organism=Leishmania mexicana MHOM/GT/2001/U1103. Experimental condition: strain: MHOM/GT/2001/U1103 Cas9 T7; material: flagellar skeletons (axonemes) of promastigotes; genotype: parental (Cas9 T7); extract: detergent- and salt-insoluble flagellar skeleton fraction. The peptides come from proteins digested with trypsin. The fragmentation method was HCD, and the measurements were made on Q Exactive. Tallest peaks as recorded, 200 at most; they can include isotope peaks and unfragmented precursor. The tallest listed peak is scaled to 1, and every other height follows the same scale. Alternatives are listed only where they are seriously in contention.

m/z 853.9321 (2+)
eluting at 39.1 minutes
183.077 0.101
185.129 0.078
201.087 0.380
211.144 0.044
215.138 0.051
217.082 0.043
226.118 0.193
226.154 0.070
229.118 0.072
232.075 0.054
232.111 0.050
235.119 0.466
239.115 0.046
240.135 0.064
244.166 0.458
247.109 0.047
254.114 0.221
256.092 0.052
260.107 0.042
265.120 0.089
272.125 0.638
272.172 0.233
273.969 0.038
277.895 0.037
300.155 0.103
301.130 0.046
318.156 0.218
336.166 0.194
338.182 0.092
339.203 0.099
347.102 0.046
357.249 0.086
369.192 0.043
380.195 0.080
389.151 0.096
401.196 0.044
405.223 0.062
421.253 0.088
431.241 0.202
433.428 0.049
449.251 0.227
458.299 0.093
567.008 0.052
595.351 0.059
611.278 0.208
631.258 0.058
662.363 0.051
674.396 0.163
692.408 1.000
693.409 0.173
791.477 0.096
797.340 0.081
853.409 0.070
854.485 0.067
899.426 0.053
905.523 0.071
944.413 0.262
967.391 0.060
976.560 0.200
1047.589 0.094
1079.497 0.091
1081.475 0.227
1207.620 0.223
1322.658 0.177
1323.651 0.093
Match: EAALDC[Carbamidomethyl]AANVPHTLPK [99%]
PTMs: carbamidomethylation on C6 | Chemical formula: C73H119N21O24S | Calculated mass: 1705.8458 Da | Share of listed intensity explained: 67% | Backbone bonds with an ion: 13 of 15 | Protein's organism: Leishmania mexicana | Neutral mass: 1705.850 Da
Fragment ions:
183.077	b2-H2O
185.129	int. AL
201.087	b2
211.144	int. LP
215.138	int. TL
226.154	y2-H2O
229.118	int. LD
232.075	int. C[Carbamidomethyl]A
235.119	int. PH
239.115	int. HT
244.166	y2
254.114	b3-H2O
272.125	b3
300.155	int. ALD
318.156	int. PHT-H2O
336.166	int. PHT
347.102	int. DC[Carbamidomethyl]A
357.249	y3
389.151	int. LDC[Carbamidomethyl]
449.251	int. PHTL
458.299	y4
595.351	y5
674.396	y6-H2O
692.408	y6
693.409	y6 13C
791.477	y7
905.523	y8
976.560	y9
1047.589	y10
1207.620	y11
1322.658	y12
1323.651	y12 13C